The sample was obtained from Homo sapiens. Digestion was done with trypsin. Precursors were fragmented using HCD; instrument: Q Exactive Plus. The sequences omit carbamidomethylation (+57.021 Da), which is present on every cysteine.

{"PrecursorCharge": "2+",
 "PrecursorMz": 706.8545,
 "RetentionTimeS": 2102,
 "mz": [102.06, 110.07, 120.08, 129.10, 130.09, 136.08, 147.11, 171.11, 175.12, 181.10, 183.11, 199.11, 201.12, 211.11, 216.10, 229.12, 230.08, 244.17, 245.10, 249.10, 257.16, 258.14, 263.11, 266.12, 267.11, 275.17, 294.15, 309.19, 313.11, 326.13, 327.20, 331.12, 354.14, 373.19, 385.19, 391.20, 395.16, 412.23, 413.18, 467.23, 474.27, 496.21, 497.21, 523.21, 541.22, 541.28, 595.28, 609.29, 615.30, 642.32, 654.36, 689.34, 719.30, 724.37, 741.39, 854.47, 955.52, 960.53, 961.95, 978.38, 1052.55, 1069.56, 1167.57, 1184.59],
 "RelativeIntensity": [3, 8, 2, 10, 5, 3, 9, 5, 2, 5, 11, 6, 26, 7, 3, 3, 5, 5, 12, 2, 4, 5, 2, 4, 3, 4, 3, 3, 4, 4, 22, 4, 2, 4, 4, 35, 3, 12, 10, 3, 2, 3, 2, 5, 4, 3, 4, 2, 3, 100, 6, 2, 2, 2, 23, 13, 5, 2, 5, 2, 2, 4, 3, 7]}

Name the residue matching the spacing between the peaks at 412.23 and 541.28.
Difference 129.05, in line with glutamate (E) (residue mass 129.04).

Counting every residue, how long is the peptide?
12 residues long.

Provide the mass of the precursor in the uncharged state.
1411.694 Da, from (m/z − 1.00728) × 2.

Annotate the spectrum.
102.06 a1, 110.07 Imm-H, 129.10 y1-H2O, 130.09 y1-NH3, 147.11 y1, 201.12 a2, 211.11 b2-H2O, 216.10 int. NT, 229.12 b2, 230.08 int. DN, 249.10 int. EH-H2O, 257.16 y2-H2O, 258.14 y2-NH3, 266.12 int. HQ, 267.11 int. EH, 275.17 y2, 313.11 int. DNT-H2O, 326.13 b3-H2O, 331.12 int. DNT, 412.23 y3, 467.23 int. SLEH, 541.22 b5-H2O, 541.28 y4, 654.36 y5, 724.37 y6-NH3, 741.39 y6, 854.47 y7, 955.52 y8, 1052.55 y9-NH3, 1069.56 y9, 1167.57 y10-NH3, 1184.59 y10

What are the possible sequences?
EVDNTLSLEHQK - 0.99

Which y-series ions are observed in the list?
y1, y2, y3, y4, y5, y6, y7, y8, y9 and y10.

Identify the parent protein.
Condensin-2 complex subunit D3 (NCAPD3, P42695), residues 426 to 437.